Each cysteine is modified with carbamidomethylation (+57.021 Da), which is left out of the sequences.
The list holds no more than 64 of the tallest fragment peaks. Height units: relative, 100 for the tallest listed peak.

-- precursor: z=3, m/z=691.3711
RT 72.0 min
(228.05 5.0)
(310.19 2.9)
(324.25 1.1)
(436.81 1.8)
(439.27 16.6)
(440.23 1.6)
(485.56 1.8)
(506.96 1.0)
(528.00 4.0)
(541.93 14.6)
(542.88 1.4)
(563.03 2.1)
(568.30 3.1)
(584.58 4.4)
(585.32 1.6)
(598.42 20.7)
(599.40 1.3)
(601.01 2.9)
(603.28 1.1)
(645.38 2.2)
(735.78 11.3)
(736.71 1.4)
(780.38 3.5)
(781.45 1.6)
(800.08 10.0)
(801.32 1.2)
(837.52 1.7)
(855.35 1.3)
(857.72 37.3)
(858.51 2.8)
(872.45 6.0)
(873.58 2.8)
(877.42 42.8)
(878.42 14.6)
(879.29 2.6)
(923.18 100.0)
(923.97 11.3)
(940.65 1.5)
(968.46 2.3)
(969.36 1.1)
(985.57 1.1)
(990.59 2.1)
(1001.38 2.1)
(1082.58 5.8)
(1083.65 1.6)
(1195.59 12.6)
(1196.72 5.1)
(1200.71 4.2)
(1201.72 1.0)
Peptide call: AK[+27.9949]MDELRPLIPVLEEYK
Chance of being right: 60%
Lower-ranked matches: [+27.9949]-AKMDELRPLIPVLEEYK, 30%
Measured neutral mass: 2071.091 Da
Peak annotations (best match): b2 = 228.05 | y2 = 310.19 | y3 = 439.27 | y3 isotope = 440.23 | b9++ = 541.93 | y4 = 568.30 | b10++ = 598.42 | y10++ = 601.01 | b5 = 603.28 | y12++ = 735.78 | y6 = 780.38 | y6 isotope = 781.45 | y13++ = 800.08 | y14++ = 857.72 | b7 = 872.45 | b7 isotope = 873.58 | y7 = 877.42 | y7 isotope = 878.42 | y15++ = 923.18 | y8 = 990.59 | y16++ = 1001.38 | b9 = 1082.58 | b9 isotope = 1083.65 | b10 = 1195.59 | b10 isotope = 1196.72 | y10 = 1200.71 | y10 isotope = 1201.72

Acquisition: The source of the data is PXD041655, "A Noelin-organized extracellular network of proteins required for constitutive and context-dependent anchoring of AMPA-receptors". The study covers Mus musculus and Rattus norvegicus. Sample details: method: Orbitrap Elite, nanoLC-MS/MS, CID top-10, positive; genotype: wild type; treatment: affinity purification with anti-His-tag antibody. Peptides were produced with trypsin as the protease. Fragmentation method: CID. MS2 resolution: low (0.5 m/z tolerance).